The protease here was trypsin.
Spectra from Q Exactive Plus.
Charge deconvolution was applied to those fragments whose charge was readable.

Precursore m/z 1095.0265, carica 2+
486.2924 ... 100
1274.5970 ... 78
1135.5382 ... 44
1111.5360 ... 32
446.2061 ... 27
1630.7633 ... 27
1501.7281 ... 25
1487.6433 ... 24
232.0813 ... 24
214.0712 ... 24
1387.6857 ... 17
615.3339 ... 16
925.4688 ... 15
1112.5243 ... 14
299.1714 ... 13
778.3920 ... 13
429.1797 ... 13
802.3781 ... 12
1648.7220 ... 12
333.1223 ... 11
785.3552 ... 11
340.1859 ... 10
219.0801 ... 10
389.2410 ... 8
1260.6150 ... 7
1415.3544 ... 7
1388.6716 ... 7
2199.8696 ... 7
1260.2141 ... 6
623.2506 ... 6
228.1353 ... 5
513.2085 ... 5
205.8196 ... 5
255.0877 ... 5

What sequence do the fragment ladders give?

Precursor m/z 1095.0265, charge 2+, neutral mass 2188.038 Da.

y-ion series, C-terminus onward, starting at 19.018 (water plus a proton):
y? 389.2410: +370.2232 = a gap of unknown composition
y? 486.2924: +97.0514 = P
y? 615.3339: +129.0415 = E
y? 778.3920: +163.0581 = Y
y? 925.4688: +147.0768 = F
y? 1111.5360: +186.0672 = possibly W, or A + D, or E + G
y? 1274.5970: +163.0610 = Y
y? 1387.6857: +113.0887 = L/I
y? 1501.7281: +114.0424 = N
y? 1630.7633: +129.0352 = E
Gap from the last y ion to MH+: 558.28 = a gap of unknown composition

Start at 1.007 (a proton) and follow the b series from the N-terminus:
b2 228.1353: +227.1280 = possibly A + R, or L/I + N, or Q + V
b3 299.1714: +71.0361 = A
b4 446.2061: +147.0347 = M(+15.99)
b? 802.3781: +356.1720 = a gap of unknown composition
b? 1135.5382: +333.1601 = possibly F + W

From b 446.2061, y 1630.7633 and the neutral mass: 113.08 = L/I
From b 1135.5382, y 1111.5360 and the neutral mass: 57.02 = G
From b 1135.5382, y 925.4688 and the neutral mass: 129.05 = E

These singly charged ions give only part of the sequence: [227.1280 Da]AM(+15.99)LENLYGEFYEP[370.2232 Da]. I and L are not distinguished.

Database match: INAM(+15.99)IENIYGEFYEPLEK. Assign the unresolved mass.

IN weighs 227.127, for the gap of 227.1280.
LEK weighs 370.222, for the gap of 370.2232.
Its calculated mass is 2188.040 Da, and the precursor gives 2188.038.

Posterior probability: 0.99
Ions assigned: {"389.24": "y3 +LEK", "486.29": "y4 +P", "615.33": "y5 +E", "778.39": "y6 +Y", "925.47": "y7 +F", "1111.54": "y9 +GE", "1274.60": "y10 +Y", "1387.69": "y11 +I", "1501.73": "y12 +N", "1630.76": "y13 +E", "228.14": "b2 +IN", "299.17": "b3 +A", "446.21": "b4 +M(+15.99)", "802.38": "b7 +IEN", "1135.54": "b10 +IYG", "429.18": "b4-NH3", "785.36": "b7-NH3", "219.08": "int(AM(+15.99))", "333.12": "int(NAM(+15.99))", "340.19": "int(EPL)"}